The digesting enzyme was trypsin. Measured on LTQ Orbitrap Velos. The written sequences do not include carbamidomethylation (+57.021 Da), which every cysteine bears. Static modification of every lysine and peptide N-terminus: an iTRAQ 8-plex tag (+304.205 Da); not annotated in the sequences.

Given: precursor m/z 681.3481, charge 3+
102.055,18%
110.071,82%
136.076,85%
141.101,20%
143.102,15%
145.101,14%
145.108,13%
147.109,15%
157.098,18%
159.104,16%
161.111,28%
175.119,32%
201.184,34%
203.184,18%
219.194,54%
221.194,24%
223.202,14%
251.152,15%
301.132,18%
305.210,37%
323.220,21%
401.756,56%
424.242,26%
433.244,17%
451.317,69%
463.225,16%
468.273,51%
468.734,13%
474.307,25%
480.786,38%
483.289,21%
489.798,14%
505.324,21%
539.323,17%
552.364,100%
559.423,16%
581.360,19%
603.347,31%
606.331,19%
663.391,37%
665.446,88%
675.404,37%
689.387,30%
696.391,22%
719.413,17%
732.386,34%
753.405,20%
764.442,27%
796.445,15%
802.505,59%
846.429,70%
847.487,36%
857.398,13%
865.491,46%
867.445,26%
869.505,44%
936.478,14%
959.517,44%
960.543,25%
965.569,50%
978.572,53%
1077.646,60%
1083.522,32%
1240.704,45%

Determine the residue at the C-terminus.
It is arginine (R).

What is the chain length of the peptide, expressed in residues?
The peptide has 15 residues.

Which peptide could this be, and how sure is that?
YLDGNSELNEESVLR
Confidence: 99%

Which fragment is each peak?
imm(E) = 102.055, imm(Y) = 136.076, y1+ = 175.119, tag ion = 305.210, b1+ = 468.273, y4+ = 474.307, b2+ = 581.360, y5+ = 603.347, b3+ = 696.391, y6+ = 732.386, b4+ = 753.405, y7+ = 846.429, b5+ = 867.445, b6-H2O+ = 936.478, y8+ = 959.517, b7+ = 1083.522

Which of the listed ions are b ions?
b1, b2, b3, b4, b5 and b7.